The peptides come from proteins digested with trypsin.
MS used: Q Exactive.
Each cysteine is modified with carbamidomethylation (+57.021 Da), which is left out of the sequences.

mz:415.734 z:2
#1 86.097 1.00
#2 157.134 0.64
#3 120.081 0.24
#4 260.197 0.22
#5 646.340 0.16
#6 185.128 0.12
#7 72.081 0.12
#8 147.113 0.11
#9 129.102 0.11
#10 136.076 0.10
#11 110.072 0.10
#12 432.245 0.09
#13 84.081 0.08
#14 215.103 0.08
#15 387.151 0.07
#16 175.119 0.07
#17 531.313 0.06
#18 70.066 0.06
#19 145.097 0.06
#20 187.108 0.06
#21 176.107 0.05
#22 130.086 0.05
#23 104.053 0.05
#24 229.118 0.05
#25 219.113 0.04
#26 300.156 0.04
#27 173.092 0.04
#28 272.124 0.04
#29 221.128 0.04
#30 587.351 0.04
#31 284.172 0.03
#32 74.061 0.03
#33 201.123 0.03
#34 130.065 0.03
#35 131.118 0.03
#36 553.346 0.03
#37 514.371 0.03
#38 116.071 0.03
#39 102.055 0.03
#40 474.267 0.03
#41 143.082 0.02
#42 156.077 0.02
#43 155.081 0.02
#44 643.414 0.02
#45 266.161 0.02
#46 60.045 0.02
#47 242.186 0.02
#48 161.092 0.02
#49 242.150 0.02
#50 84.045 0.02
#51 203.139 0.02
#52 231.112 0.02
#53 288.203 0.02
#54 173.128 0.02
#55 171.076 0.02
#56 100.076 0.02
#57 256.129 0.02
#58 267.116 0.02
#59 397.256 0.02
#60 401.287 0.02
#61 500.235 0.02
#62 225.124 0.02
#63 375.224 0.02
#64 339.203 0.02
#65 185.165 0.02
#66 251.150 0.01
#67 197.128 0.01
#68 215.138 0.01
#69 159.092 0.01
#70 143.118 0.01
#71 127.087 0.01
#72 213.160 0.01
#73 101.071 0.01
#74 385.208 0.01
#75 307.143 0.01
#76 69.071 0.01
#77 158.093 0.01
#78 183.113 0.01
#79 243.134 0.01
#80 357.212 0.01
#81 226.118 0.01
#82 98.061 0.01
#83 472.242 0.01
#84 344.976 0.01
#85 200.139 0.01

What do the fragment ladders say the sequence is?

The precursor m/z of 415.734 at charge 2+ translates to a neutral mass of 829.453 Da.

y series (read from the C-terminus; start 19.018, water plus a proton):
y1 147.113: +128.095 = K
y2 260.197: +113.084 = L/I
y3 375.224: +115.027 = D
y4 432.245: +57.021 = G
y5 531.313: +99.068 = V
y6 646.340: +115.027 = D
Remainder from the last y ion to MH+: 184.12 = possibly A + L/I

b series from the N-terminal end, starting value H+ (1.007):
b2 185.128: +184.121 = possibly A + L/I
b3 300.156: +115.028 = D

What the steps support is {184.121}DVGDLK; they leave the rest open. L stands for leucine or isoleucine, which have the same mass.

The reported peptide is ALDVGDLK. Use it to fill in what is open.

184.121 = AL (calculated 184.121)
Whole peptide: calculated 829.455 Da, measured 829.453.

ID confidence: 0.99
Fragment matches:
| m/z | ion |
|---|---|
| 147.113 | y1 |
| 260.197 | y2 |
| 375.224 | y3 |
| 432.245 | y4 |
| 531.313 | y5 |
| 266.161 | y5++ |
| 646.340 | y6 |
| 185.128 | b2 |
| 300.156 | b3 |
| 129.102 | y1-H2O |
| 130.086 | y1-NH3 |
| 242.186 | y2-H2O |
| 357.212 | y3-H2O |
| 157.134 | a2 |
| 187.108 | int DV-CO |
| 201.123 | int LD-CO |
| 215.103 | int DV |
| 229.118 | int LD |
| 272.124 | int DVG |
| 385.208 | int LDVG |
| 387.151 | int DVGD |
| 72.081 | immonium V |
| 84.081 | immonium K-NH3 |
| 86.097 | immonium L/I |